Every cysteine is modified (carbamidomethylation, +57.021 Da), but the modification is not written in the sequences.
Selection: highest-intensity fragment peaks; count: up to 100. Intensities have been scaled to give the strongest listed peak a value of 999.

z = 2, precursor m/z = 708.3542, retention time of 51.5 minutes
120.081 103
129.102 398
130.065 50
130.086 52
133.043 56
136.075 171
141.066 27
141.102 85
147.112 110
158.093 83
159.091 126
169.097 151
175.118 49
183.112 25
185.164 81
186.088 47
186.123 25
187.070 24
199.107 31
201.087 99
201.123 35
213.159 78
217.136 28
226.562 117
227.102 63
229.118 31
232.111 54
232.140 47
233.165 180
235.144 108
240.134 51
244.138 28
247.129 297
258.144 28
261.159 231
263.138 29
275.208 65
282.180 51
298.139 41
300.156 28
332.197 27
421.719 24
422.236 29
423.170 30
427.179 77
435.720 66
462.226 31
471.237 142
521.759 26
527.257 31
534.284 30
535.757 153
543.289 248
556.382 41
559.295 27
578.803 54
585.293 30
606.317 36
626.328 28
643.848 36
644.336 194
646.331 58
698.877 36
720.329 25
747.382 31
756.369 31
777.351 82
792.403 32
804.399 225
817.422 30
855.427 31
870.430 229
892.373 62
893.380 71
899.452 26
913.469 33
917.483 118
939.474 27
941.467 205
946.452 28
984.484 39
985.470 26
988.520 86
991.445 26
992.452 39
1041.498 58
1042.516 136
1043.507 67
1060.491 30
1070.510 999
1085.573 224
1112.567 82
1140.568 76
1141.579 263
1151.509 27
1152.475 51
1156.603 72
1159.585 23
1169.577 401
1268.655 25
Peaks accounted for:
mz,ion
229.12,y(2)-H2O
244.14,b(2)
247.13,y(2)
298.14,internal PEA
300.16,internal LGE
427.18,internal PEAE
435.72,b(8)++
471.24,b(9)++
535.76,b(10)++
543.29,b(5)
585.29,b(11)++
626.33,b(6)-H2O
644.34,b(6)
870.43,b(8)
913.47,a(9)
941.47,b(9)
1042.52,a(10)
1070.51,b(10)
1141.58,a(11)
1169.58,b(11)
Likeliest peptide: SRLGETPEAEVLD
ID confidence: confident
Alternatives: none found
Formula: C59H98N16O24
Bond coverage: 7 of 12
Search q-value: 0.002
Protein's organism: Fervidobacterium pennivorans
Measured neutral mass: 1414.694 Da
Residues the ladder does not order: S1-R2, L3-E5, P7-E8, L12-D13

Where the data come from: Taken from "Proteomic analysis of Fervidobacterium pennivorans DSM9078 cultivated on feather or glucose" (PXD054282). Sample from Fervidobacterium pennivorans DSM 9078. Conditions of this sample: strain: DSM 9078; genome: CP003260. Proteins were subjected to digestion with trypsin. Run on Orbitrap Exploris 480.